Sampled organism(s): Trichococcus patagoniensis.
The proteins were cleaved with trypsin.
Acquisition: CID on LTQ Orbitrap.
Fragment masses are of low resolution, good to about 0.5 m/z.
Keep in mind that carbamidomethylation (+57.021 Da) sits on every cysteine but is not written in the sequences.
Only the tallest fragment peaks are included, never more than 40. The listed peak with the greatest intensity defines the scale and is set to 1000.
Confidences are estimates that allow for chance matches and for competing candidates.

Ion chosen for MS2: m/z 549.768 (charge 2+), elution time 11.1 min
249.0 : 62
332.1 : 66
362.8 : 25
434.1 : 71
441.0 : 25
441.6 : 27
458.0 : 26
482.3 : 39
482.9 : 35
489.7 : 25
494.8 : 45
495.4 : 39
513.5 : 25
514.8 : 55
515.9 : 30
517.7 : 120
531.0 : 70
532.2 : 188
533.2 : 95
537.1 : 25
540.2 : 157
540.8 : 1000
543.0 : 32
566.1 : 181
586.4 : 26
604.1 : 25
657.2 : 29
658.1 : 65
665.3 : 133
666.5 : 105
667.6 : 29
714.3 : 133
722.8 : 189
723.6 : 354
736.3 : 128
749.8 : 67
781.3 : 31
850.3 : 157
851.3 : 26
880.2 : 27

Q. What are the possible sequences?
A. M(ox)TNAVAYGQK 99%

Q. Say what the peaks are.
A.
249.0 → b2
332.1 → y3
434.1 → b4
533.2 → b5
540.8 → precursor-18^2
566.1 → y5
604.1 → b6
665.3 → y6
736.3 → y7
850.3 → y8
851.3 → y8 isotope

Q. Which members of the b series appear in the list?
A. b2, b4, b5 and b6.

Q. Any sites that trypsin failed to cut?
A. None present.

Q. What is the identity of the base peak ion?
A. That peak, m/z 540.8, is precursor-18^2: the whole peptide after loss of water.